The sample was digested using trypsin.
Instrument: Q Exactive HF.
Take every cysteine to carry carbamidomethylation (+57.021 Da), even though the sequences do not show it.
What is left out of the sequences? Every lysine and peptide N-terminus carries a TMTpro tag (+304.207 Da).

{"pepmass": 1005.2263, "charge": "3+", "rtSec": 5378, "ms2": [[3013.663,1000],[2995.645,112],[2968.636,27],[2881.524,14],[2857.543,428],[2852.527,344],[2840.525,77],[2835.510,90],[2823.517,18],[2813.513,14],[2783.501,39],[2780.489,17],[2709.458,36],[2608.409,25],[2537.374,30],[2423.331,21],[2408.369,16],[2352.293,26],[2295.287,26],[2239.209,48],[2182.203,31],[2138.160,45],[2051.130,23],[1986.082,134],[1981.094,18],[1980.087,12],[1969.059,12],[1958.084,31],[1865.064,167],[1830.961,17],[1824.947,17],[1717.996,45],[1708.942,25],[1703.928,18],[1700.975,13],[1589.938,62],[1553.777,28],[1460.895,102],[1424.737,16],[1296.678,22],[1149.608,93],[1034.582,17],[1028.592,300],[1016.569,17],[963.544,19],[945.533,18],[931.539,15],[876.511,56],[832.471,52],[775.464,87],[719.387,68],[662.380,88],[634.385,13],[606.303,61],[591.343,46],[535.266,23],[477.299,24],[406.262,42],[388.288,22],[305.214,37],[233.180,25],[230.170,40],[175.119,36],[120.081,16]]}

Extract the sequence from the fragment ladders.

The precursor has m/z 1005.2263 and charge 3+, which gives a neutral mass of 3012.657 Da.

The y-ion series, read from the C-terminus, with a start of 19.018 (water plus a proton):
y1 175.119: +156.101 = R
y(n) 535.266: +360.147 = an unassigned stretch
y(n) 606.303: +71.037 = A
y(n) 719.387: +113.084 = L/I
y(n) 832.471: +113.084 = L/I
y(n) 931.539: +99.068 = V
y(n) 1028.592: +97.053 = P
y(n) 1460.895: +432.303 = K(+304.21)
y(n) 1589.938: +129.043 = E
y(n) 1717.996: +128.058 = Q
y(n) 1865.064: +147.068 = F
y(n) 1980.087: +115.023 = D
y(n) 2051.130: +71.043 = A
y(n) 2138.160: +87.030 = S
y(n) 2239.209: +101.049 = T
y(n) 2352.293: +113.084 = L/I
y(n) 2423.331: +71.038 = A
y(n) 2537.374: +114.043 = N
y(n) 2608.409: +71.035 = A
From the last y ion up to MH+: 405.26 = T with the terminal +304.21

Here is the b series, read from the N-terminus and starting from a proton (1.007):
b1 406.262: +405.255 = T with the terminal +304.21
b2 477.299: +71.037 = A
b3 591.343: +114.044 = N
b4 662.380: +71.037 = A
b5 775.464: +113.084 = L/I
b6 876.511: +101.047 = T
b7 963.544: +87.033 = S
b8 1034.582: +71.038 = A
b9 1149.608: +115.026 = D
b10 1296.678: +147.070 = F
b11 1424.737: +128.059 = Q
b12 1553.777: +129.040 = E
b13 1986.082: +432.305 = K(+304.21)
b15 2182.203: +196.121 = a gap that fits P + V (order open)
b16 2295.287: +113.084 = L/I
b17 2408.369: +113.082 = L/I

Combined: TANALTSADFQEKPVLLA{360.147}R. These steps give only the mass of each gap. Mass does not tell L from I, so L stands for either.

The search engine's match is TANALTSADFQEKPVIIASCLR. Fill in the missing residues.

360.147 Da is SC(cam)L, whose residues add up to 360.147.
Calculated mass 3012.656 Da; observed 3012.657 Da.

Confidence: 99%
Interpreted peaks:
120.08	imm F
175.12	y1
305.21	cleaved tag
406.26	b1
477.30	b2
535.27	y4
591.34	b3
606.30	y5
634.39	a4
662.38	b4
719.39	y6
775.46	b5
832.47	y7
876.51	b6
931.54	y8
945.53	b7-H2O
963.54	b7
1016.57	b8-H2O
1028.59	y9
1034.58	b8
1149.61	b9
1296.68	b10
1424.74	b11
1460.90	y10
1553.78	b12
1589.94	y11
1700.98	y12-NH3
1718.00	y12
1865.06	y13
1958.08	a13
1969.06	b13-NH3
1980.09	y14
1981.09	y14 13C
1986.08	b13
2051.13	y15
2138.16	y16
2182.20	b15
2239.21	y17
2295.29	b16
2352.29	y18
2408.37	b17
2423.33	y19
2537.37	y20
2608.41	y21
2709.46	b20-NH3
3013.66	precursor